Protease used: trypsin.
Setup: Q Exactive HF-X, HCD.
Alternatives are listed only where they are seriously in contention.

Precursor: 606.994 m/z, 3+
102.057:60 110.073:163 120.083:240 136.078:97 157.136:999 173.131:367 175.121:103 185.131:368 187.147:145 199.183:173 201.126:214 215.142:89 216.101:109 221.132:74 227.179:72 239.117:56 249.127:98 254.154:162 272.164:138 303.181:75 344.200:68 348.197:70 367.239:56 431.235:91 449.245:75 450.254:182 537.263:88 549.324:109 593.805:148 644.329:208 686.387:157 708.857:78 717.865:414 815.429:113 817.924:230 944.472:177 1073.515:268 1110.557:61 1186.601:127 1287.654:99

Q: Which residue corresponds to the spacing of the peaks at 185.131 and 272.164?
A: A gap of 87.033 fits serine (S), residue mass 87.032.

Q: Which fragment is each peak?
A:
imm. E	102.057
imm. H	110.073
imm. F	120.083
a2	157.136
internal IS-CO	173.131
y1	175.121
b2	185.131
internal TI-CO	187.147
internal IS	201.126
internal TI	215.142
internal FT-CO	221.132
internal FT	249.127
b3-H2O	254.154
b3	272.164
y2	303.181
internal SIF	348.197
b4-H2O	367.239
internal SIFT	449.245
y3	450.254
y8++	537.263
y4	549.324
y9++	593.805
y10++	644.329
y5	686.387
y11-H2O++	708.857
y11++	717.865
y6	815.429
y13++	817.924
y7	944.472
y8	1073.515
y9	1186.601
y10	1287.654

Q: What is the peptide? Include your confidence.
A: {"AISIFTIEEEHVFQR": 0.99}